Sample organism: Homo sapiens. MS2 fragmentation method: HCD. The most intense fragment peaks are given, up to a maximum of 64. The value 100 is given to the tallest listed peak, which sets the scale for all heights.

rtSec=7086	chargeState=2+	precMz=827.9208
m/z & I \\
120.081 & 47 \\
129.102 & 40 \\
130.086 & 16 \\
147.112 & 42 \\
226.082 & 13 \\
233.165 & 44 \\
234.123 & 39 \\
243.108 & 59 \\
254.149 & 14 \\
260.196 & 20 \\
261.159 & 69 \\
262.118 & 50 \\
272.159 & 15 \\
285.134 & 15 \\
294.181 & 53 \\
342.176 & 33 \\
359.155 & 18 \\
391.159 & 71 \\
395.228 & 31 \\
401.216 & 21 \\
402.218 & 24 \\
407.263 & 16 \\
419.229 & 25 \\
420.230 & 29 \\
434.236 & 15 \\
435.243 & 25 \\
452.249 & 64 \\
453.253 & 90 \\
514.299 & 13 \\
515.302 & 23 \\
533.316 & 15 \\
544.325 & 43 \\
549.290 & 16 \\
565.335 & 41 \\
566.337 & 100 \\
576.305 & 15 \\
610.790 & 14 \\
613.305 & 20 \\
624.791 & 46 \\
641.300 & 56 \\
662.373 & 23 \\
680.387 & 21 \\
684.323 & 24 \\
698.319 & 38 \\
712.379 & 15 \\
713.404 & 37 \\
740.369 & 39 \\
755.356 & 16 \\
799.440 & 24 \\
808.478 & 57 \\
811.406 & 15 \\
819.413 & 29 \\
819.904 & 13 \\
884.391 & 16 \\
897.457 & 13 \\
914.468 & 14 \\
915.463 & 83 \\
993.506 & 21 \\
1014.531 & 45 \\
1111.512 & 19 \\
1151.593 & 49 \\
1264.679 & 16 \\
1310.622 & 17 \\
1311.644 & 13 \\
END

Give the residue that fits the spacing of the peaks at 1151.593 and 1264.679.
The residue matching the gap of 113.086 is leucine or isoleucine (L/I), residue mass 113.084.

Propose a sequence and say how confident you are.
NFELHVAQGDHFIK (firm)

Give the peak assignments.
120.081 F immonium | 129.102 y1-H2O+ | 130.086 y1-NH3+ | 147.112 y1+ | 234.123 a2+ | 260.196 y2+ | 262.118 b2+ | 391.159 b3+ | 407.263 y3+ | 544.325 y4+ | 576.305 y10++ | 613.305 a5+ | 624.791 b11++ | 641.300 b5+ | 698.319 b12++ | 712.379 a6+ | 740.369 b6+ | 811.406 b7+ | 897.457 y8-H2O+ | 915.463 y8+ | 1014.531 y9+ | 1111.512 b10+ | 1151.593 y10+ | 1264.679 y11+

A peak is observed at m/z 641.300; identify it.
m/z 641.300 = b5+; the first 5 residues (NFELH), charge 1+.